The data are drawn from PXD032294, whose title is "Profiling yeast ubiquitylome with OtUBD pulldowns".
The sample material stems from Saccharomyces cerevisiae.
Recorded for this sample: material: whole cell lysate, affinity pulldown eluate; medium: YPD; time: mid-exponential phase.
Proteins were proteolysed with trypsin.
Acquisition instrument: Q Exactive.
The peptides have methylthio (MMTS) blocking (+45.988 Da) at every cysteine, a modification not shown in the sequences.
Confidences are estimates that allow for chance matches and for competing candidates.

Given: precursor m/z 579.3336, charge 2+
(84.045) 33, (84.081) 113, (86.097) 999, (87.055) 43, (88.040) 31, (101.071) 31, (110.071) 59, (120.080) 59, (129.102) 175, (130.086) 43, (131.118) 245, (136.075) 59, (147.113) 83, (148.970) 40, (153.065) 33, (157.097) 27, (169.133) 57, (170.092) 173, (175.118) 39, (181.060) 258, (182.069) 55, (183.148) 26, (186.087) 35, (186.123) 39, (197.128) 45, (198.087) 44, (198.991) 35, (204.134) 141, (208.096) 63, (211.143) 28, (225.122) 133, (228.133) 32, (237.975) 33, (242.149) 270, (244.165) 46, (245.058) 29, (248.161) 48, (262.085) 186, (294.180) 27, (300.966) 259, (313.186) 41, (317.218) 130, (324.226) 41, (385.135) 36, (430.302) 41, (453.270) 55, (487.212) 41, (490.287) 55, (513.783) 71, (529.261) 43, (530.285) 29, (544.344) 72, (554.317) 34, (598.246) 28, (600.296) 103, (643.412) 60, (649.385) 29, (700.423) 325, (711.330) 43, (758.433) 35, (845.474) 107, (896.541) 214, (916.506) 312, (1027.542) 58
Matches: {"IQASDVNIIGK": "probable, 90%"}
Modifications: none
Elemental formula: C50H88N14O17
Share of listed intensity explained: 51%
Bond coverage: 9 of 10
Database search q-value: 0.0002
Protein match: DNA-directed RNA polymerase III subunit RPC1 (RPO31, P04051)
Position in protein: 1217-1227
Protein's organism: Saccharomyces cerevisiae
Order taken from the database: I1-Q2
Explained peaks:
86.097,immonium L/I
916.506,y9
242.149,b2
129.102,y1-H2O
204.134,y2
225.122,b2-NH3
317.218,y3
84.081,immonium K-NH3
845.474,y8
147.113,y1
544.344,y5
513.783,y10-H2O(2+)
643.412,y6
1027.542,y10-NH3
87.055,immonium N
711.330,b7-NH3
130.086,y1-NH3
313.186,b3
430.302,y4
186.123,y2-H2O
758.433,y7
84.045,immonium Q-NH3
228.133,int. NI
101.071,immonium Q
88.040,immonium D